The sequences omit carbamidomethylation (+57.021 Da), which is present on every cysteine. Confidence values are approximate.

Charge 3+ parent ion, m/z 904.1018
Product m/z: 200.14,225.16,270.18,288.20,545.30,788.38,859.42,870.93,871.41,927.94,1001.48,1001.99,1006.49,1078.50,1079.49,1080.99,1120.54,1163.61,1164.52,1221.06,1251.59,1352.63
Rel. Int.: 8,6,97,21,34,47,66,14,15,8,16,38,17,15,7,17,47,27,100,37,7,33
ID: LGVLGDWDNPYKTMNFANEAGEIR
Conf.: high, 99%
Next best: none found
Mods: none; Formula: C120H180N32O38S; Mass error: -0.8 ppm; Share of listed intensity explained: 80%; Backbone bonds with an ion: 13 of 23; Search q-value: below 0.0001; Taxon: Pseudomonas putida; Measured neutral mass: 2709.284 Da
Fragment assignments: [(1164.52, "y20(2+)"), (270.18, "b3"), (859.42, "y8"), (1120.54, "y10"), (788.38, "y7"), (1221.06, "y21(2+)"), (545.30, "y5"), (1352.63, "y12"), (288.20, "y2"), (1006.49, "y9"), (1078.50, "y18(2+)"), (870.93, "y15(2+)"), (927.94, "y16(2+)"), (1251.59, "y11")]

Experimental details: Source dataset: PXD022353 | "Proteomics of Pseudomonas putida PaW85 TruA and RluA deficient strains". The sample was prepared from Pseudomonas putida KT2440. Digest: trypsin. The data come from LTQ Orbitrap XL.